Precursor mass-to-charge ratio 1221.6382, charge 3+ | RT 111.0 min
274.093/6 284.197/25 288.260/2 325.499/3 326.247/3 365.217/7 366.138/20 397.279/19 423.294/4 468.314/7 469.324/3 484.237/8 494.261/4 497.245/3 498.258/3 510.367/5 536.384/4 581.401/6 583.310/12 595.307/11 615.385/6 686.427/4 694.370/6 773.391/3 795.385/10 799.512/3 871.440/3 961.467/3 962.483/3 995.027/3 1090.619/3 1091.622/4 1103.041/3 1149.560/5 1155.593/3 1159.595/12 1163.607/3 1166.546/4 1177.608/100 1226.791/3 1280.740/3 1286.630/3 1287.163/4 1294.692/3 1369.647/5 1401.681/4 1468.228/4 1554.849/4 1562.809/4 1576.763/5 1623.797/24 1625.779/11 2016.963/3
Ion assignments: y3 +FAK at 365.217, y4 +E at 494.261, y5 +T at 595.307, y6 +V at 694.370, y19 2+ at 1166.546, y21 2+ +LQ at 1287.163, y24 2+ +AQY at 1468.228, b3 +ALV at 284.197, b4 +L at 397.279, b5 +I at 510.367, b6 +A at 581.401, b8 +FA at 799.512, b10 +QY at 1090.619, b20-H2O 2+ at 1163.607, b10 isotope at 1091.622
Putative IDs:
#1 ALVLIAFAQYLQQC(cam)PFEDHVK(ac)LVNEVTEFAK (long shot)
Measured neutral mass: 3661.893 Da

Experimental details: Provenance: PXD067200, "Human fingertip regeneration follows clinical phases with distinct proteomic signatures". In terms of species, the sample is from Homo sapiens. Recorded for this sample: material: wound fluid; clinical group: fingertip amputation wound; treatment: silicone finger cap. Digestion of the proteins employed trypsin. MS/MS acquired on Q Exactive HF.